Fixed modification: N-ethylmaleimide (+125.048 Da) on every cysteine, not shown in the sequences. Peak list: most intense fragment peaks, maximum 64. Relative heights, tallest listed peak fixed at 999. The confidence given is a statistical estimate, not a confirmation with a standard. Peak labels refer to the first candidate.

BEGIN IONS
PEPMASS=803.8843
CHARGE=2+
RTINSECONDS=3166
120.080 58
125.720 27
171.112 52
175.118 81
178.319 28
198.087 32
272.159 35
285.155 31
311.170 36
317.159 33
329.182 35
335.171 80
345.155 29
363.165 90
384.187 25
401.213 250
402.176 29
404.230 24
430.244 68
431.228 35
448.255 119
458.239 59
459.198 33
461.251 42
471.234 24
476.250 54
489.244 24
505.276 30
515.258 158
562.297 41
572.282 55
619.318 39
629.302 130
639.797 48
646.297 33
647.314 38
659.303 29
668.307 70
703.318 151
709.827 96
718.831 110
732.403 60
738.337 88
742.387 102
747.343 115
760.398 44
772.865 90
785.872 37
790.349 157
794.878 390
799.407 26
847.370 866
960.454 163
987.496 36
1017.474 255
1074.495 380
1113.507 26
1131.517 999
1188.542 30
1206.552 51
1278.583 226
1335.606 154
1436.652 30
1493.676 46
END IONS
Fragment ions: 120.080: Imm-F | 171.112: b2 | 175.118: y1 | 272.159: b3 | 285.155: internal-GGGI | 311.170: b4-H2O | 329.182: b4 | 363.165: internal-GTGF | 384.187: y3-NH3 | 401.213: y3 | 448.255: a5 | 458.239: b5-H2O | 476.250: b5 | 515.258: y4 | 572.282: b7-H2O | 619.318: a8 | 629.302: b8-H2O | 639.797: y13^2 | 646.297: y5 | 647.314: b8 | 659.303: y14-H2O^2 | 668.307: y14^2 | 703.318: y6 | 709.827: y15-H2O^2 | 718.831: y15^2 | 732.403: a9 | 738.337: y16-H2O^2 | 742.387: b9-H2O | 747.343: y16^2 | 760.398: b9 | 790.349: y7 | 794.878: p-H2O^2 | 799.407: b10-H2O | 847.370: y8 | 960.454: y9 | 1017.474: y10 | 1074.495: y11 | 1113.507: y12-H2O | 1131.517: y12 | 1188.542: b14-H2O | 1206.552: b14 | 1278.583: y13 | 1335.606: y14 | 1436.652: y15 | 1493.676: y16
Proposed sequence: IGTGFGGGIGSGMNPER [0.99]
Molecular formula: C67H107N21O23S | Precursor error: -1.8 ppm | Explained intensity: 89% | Bonds covered: 15 of 16 | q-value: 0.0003 | Order not shown by the fragments: P15-E16

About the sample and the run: Species in the dataset: Yarrowia lipolytica and Rhodotorula toruloides. Recorded for this sample: strain: IFO0880; material: cells; method: label-free data-dependent acquisition, Orbitrap Fusion Lumos. Digestion protease: trypsin. The spectra were recorded with HCD fragmentation.